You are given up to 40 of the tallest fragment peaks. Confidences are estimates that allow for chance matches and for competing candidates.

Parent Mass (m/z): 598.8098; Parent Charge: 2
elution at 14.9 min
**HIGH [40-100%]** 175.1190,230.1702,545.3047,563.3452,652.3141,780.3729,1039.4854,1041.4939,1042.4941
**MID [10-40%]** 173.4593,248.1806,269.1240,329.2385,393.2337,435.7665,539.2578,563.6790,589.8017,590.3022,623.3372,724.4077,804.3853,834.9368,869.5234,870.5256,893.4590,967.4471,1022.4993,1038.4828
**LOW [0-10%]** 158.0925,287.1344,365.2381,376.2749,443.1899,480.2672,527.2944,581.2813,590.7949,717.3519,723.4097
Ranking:
#1 (tmt)-YSGDQLER (prob. 0.99)
Mods: a TMT 6/10/11-plex tag on the N-terminus
Formula: C48[13C]4H82N13[15N]O18
Calculated monoisotopic mass: 1195.6036 Da
Precursor mass error: +1.2 ppm
Bonds covered: 6 of 7
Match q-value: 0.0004
From protein: Apoptosis facilitator Bcl-2-like protein 14 (BCL2L14, Q9BZR8)
Position in protein: 218-225
Precursor neutral mass: 1195.605 Da
Stretches of unproven order: G3-D4
What each peak is: 158.09: y1-NH3, 175.12: y1, 230.17: whole tag, 287.13: y2-NH3, 365.24: a1, 393.23: b1, 480.27: b2, 527.29: y4-H2O, 545.30: y4, 589.80: p-H2O(2+), 590.30: p-NH3(2+), 652.31: b4, 717.35: y6, 780.37: b5, 804.39: y7, 893.46: b6, 1022.50: b7

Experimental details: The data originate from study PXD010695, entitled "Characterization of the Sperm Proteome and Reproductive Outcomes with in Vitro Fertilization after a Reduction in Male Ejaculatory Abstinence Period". The sample was sourced from Homo sapiens. Sample details: material: sperm from semen; clinical group: normal. Proteolysis: trypsin. Measured on Orbitrap Fusion (HCD).